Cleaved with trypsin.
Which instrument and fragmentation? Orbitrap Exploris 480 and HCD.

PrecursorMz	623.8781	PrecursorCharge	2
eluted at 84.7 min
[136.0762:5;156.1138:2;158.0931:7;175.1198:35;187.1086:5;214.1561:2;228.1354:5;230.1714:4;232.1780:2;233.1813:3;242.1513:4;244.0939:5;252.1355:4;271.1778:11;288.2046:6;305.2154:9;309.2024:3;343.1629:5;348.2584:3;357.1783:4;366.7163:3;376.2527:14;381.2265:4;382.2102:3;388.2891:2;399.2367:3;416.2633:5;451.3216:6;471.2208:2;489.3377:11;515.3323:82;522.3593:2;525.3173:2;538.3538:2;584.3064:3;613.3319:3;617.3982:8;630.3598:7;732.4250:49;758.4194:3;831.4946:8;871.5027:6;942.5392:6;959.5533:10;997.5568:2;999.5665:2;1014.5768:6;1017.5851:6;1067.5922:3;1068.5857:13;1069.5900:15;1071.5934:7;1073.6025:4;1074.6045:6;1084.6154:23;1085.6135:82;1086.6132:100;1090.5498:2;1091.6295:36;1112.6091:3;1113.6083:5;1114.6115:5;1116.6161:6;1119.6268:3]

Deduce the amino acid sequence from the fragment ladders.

The precursor's neutral mass is 1245.742 Da, given m/z 623.8781 and charge 2+.

y ladder, read from the C-terminal end, beginning with water plus a proton (19.018):
y1 175.1198: +156.1020 = R
y2 288.2046: +113.0848 = L/I
y3 416.2633: +128.0587 = Q
y4 515.3323: +99.0690 = V
y5 630.3598: +115.0275 = D
y6 758.4194: +128.0596 = Q
y7 871.5027: +113.0833 = L/I
Delta mass, final y ion to intact peptide (MH+): 375.25 = A with the terminal +304.21

Starting from a proton (1.007), the b series reads from the N-terminus:
b1 376.2527: +375.2454 = A with the terminal +304.21
b2 489.3377: +113.0850 = L/I
b3 617.3982: +128.0605 = Q
b4 732.4250: +115.0268 = D
b5 831.4946: +99.0696 = V
b6 959.5533: +128.0587 = Q
Step from the last b ion to MH+ less water: 269.19 = possibly L/I + R (order not shown)

Match: (+304.21)-ALQDVQIR, calculated mass 1245.737 Da. Note that the steps do not separate L from I.

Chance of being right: 99%
Identified fragments:
- 515.3323: y4
- 732.4250: b4
- 175.1198: y1
- 376.2527: b1
- 271.1778: y2-NH3
- 489.3377: b2
- 959.5533: b6
- 305.2154: tag ion
- 831.4946: b5
- 617.3982: b3
- 630.3598: y5
- 158.0931: y1-NH3
- 871.5027: y7
- 288.2046: y2
- 343.1629: internal-QDV
- 416.2633: y3
- 357.1783: internal-LQD
- 758.4194: y6
- 348.2584: a1
- 613.3319: y5-NH3
- 399.2367: y3-NH3
- 471.2208: internal-QDVQ